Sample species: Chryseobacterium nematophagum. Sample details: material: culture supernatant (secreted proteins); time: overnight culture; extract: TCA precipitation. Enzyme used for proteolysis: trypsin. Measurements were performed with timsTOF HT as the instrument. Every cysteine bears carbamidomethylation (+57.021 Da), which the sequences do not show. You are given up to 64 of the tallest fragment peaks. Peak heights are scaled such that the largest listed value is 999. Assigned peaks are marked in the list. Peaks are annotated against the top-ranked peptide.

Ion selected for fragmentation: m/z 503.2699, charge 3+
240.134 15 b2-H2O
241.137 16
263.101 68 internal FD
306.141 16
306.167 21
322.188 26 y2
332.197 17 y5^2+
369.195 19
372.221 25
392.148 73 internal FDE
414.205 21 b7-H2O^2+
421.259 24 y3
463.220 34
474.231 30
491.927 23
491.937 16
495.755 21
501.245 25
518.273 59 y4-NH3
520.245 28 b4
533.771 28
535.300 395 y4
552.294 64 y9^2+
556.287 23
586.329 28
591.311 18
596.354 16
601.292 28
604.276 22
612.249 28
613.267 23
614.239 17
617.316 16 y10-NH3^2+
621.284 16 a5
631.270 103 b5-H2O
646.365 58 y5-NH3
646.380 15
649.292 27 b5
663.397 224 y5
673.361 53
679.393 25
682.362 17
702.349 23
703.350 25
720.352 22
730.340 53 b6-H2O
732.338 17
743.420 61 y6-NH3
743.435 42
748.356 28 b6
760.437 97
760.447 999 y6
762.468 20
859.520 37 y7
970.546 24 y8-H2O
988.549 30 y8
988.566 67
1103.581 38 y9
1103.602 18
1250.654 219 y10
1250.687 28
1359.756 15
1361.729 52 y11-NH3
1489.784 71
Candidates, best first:
#1 EKFDEVPKNVFR (confidence 0.99)
Modifications: none
Monoisotopic mass: 1506.7831 Da
Precursor mass error: +3.2 ppm
Share of listed intensity explained: 73%
Cleavages seen: 9 of 11
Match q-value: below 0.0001
Measured neutral mass: 1506.788 Da